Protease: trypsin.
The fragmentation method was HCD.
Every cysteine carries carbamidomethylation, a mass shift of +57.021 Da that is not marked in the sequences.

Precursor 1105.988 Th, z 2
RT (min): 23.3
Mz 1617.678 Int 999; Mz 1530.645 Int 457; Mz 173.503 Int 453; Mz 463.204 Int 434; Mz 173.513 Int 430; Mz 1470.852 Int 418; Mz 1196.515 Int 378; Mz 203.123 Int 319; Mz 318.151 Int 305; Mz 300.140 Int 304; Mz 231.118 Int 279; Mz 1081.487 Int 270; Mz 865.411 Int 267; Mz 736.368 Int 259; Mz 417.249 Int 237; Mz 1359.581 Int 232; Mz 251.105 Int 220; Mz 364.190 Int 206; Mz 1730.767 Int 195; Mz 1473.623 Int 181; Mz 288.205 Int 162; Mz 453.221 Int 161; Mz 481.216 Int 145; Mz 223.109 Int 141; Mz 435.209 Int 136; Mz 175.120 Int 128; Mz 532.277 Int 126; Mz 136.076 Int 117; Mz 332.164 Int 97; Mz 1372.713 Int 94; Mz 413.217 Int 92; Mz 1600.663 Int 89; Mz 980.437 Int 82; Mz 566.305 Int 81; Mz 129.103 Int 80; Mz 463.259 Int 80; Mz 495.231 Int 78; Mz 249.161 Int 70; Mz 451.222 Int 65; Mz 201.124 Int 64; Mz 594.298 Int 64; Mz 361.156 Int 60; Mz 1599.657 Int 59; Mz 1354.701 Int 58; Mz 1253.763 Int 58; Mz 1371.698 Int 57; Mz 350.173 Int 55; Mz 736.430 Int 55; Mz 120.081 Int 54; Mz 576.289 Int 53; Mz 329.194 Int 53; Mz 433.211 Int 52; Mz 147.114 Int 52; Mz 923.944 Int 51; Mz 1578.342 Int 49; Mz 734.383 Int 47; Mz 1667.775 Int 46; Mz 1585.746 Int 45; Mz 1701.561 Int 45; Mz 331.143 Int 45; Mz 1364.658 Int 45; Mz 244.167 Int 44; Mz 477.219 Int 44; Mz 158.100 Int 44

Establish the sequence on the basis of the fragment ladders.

The neutral mass of the precursor (m/z 1105.988, 2+) is 2209.961 Da.

y fragments, read from the C-terminus, starting with one water and one proton (19.018):
y1 175.120: +156.102 = R
y2 288.205: +113.085 = L/I
y3 417.249: +129.044 = E
y4 532.277: +115.028 = D
y6 736.368: +204.091 = a gap that fits F + G (order open)
y7 865.411: +129.043 = E
y8 980.437: +115.026 = D
y9 1081.487: +101.050 = T
y10 1196.515: +115.028 = D
y11 1359.581: +163.066 = Y
y12 1473.623: +114.042 = N
y13 1530.645: +57.022 = G
y14 1617.678: +87.033 = S
y15 1730.767: +113.089 = L/I
Remaining mass between the last y ion and MH+: 480.20 = an unassigned stretch

b series, read from the N-terminus, starting from a proton (1.007):
b2 231.118: +230.111 = a gap that fits M + V (order open)
b3 318.151: +87.033 = S
b4 481.216: +163.065 = Y
b5 594.298: +113.082 = L/I

Sequence with mass gaps: <gap 230.111>SYLSGNYDTDE<gap 204.091>DELR. Read L as L or I.

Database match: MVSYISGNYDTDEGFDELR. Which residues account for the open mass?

The gap of 230.111 is MV, calculated 230.109.
The gap of 204.091 is GF, calculated 204.090.
Peptide mass: 2209.947 Da (calculated).

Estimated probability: 99%
Fragment assignments:
imm(F) 120.081
imm(Y) 136.076
y1 175.120
int. IS 201.124
a2 203.123
int. SY-CO 223.109
b2 231.118
int. SY 251.105
y2 288.205
b3-H2O 300.140
b3 318.151
int. VSY-H2O 332.164
int. VSY 350.173
int. SYI 364.190
y3 417.249
int. SYIS 451.222
a4 453.221
b4-H2O 463.204
int. VSYI 463.259
b4 481.216
y4 532.277
a5 566.305
b5-H2O 576.289
b5 594.298
y6 736.368
y7 865.411
y8 980.437
y9 1081.487
y10 1196.515
y11 1359.581
y12 1473.623
y13 1530.645
y14-H2O 1599.657
y14-NH3 1600.663
y14 1617.678
y15 1730.767